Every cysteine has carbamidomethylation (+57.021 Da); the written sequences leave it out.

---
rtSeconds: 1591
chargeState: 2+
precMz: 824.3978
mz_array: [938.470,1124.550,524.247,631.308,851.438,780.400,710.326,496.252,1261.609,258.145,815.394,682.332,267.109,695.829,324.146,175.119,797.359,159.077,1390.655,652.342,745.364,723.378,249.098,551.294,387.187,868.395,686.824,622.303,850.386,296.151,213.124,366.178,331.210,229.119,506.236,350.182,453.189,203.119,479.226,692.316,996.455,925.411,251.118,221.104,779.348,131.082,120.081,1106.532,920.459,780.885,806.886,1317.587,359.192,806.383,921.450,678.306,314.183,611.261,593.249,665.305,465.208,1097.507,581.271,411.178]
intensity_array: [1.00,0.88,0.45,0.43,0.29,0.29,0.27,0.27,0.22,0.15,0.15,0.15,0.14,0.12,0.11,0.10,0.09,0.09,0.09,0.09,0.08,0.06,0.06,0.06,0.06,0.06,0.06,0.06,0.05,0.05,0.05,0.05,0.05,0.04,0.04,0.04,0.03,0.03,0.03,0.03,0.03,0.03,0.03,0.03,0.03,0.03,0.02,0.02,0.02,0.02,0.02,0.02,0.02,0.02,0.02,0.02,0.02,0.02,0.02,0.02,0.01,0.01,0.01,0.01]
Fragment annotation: a2+ = 131.082; b2+ = 159.077; y1+ = 175.119; int(VE) = 229.119; int(EH-H2O) = 249.098; b3+ = 258.145; int(EH) = 267.109; int(HW-CO) = 296.151; y3-NH3+ = 314.183; int(HW) = 324.146; y3+ = 331.210; a4+ = 359.192; int(VEH) = 366.178; b4+ = 387.187; int(HWS) = 411.178; int(EHW) = 453.189; a5+ = 496.252; b5-H2O+ = 506.236; b5+ = 524.247; y5+ = 551.294; y12-H2O++ = 622.303; y12++ = 631.308; y6+ = 652.342; a6+ = 682.332; y13-H2O++ = 686.824; b6-H2O+ = 692.316; y13++ = 695.829; b6+ = 710.326; y7+ = 723.378; y14++ = 745.364; b7-H2O+ = 779.348; y8+ = 780.400; y15++ = 780.885; b7+ = 797.359; precursor-H2O++ = 815.394; b8-H2O+ = 850.386; y9+ = 851.438; b8+ = 868.395; y10-H2O+ = 920.459; y10-NH3+ = 921.450; b9+ = 925.411; y10+ = 938.470; b10+ = 996.455; b11+ = 1097.507; y11-H2O+ = 1106.532; y11+ = 1124.550; y12+ = 1261.609; b13+ = 1317.587; y13+ = 1390.655
Top hit: SAVEHWSAGATGYGVR [confident, 99%]
Elemental formula: C72H106N22O23
Calculated monoisotopic mass: 1646.7801 Da
Error: +0.6 ppm
Cleavages seen: 13 of 15
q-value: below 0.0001
Organism: Photorhabdus laumondii
Observed mass: 1646.781 Da

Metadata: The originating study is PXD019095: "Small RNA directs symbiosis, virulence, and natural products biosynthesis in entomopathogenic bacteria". Sample source (organism): Photorhabdus laumondii. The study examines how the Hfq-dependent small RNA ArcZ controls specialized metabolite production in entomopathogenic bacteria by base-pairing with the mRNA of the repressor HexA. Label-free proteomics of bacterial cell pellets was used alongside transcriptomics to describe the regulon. Cell pellets lysed in deoxycholate buffer, reduced with TCEP, alkylated with chloroacetamide, trypsin digested, desalted on C18 spin columns; nanoLC C18 30 min gradient on Q Exactive Plus, label-free quantification. Proteins were cut into peptides with trypsin.